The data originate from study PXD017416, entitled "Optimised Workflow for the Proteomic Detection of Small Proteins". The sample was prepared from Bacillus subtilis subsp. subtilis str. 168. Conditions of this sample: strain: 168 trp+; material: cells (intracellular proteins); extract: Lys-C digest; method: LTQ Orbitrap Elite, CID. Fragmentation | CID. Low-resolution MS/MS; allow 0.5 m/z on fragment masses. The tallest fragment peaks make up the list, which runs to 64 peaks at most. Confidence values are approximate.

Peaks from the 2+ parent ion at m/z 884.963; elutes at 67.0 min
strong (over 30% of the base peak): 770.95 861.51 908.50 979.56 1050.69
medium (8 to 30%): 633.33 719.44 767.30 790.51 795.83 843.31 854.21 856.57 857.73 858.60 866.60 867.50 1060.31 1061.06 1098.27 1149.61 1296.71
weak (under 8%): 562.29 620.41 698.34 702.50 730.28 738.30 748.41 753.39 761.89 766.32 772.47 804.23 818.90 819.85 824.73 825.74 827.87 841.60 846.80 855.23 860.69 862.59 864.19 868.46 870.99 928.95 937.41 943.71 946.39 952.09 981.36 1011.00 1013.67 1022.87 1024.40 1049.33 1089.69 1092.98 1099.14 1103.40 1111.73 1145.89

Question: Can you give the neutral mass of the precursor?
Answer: The neutral mass is 1767.911 Da, from (m/z − 1.00728) × 2.

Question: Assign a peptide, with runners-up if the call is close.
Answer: DIPFFVAAPLSTFDTK 0.99

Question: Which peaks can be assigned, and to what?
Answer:
620.41	b5
698.34	y6
719.44	b6
770.95	y14++
772.47	b7-H2O
790.51	b7
861.51	b8
862.59	b8 iso1
908.50	y8
979.56	y9
1050.69	y10
1149.61	y11
1296.71	y12

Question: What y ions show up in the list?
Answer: y6, y8, y9, y10, y11, y12 and y14.

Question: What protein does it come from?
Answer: Methylthioribose-1-phosphate isomerase (mtnA, O31662), residues 265 to 280.

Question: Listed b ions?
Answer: b5, b6, b7 and b8.